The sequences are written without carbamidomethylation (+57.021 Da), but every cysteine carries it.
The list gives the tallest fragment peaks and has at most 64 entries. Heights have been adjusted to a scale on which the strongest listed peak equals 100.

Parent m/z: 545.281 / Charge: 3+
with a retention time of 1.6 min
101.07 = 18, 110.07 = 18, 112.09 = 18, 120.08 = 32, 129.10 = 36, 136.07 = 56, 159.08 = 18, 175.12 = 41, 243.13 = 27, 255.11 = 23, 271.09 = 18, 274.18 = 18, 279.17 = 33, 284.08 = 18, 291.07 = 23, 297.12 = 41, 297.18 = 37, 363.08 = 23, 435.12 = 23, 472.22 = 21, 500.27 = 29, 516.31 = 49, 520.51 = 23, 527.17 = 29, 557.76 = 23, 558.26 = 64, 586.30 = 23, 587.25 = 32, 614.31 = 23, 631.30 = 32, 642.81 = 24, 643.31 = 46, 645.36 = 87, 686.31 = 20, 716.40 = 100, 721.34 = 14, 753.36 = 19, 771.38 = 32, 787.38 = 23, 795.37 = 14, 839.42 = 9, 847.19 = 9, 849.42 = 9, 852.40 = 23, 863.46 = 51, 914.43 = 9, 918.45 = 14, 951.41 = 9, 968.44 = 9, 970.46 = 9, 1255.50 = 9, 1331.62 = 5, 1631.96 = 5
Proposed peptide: KQSGGQGQFAEIEVR (confidence 0.99)
Monoisotopic mass: 1632.8220 Da
Backbone bonds with an ion: 9 of 14
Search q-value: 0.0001
Observed mass: 1632.821 Da
Stretches of unproven order: Q2-Q6, I12-E13
Interpreted peaks:
716.40	y6+
645.36	y5+
863.46	y7+
516.31	y4+
643.31	b7+
175.12	y1+
771.38	b8+
120.08	b2-H2O++
586.30	b6+
753.36	y14++
101.07	Q immonium
112.09	R-NH3 immonium
274.18	y2+
918.45	b9+

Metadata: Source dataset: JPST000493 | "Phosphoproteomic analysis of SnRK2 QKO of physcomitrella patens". Experimental condition: organism: Physcomitrella patens. Proteins were cut into peptides with trypsin. Measurements were performed with TripleTOF 5600 as the instrument.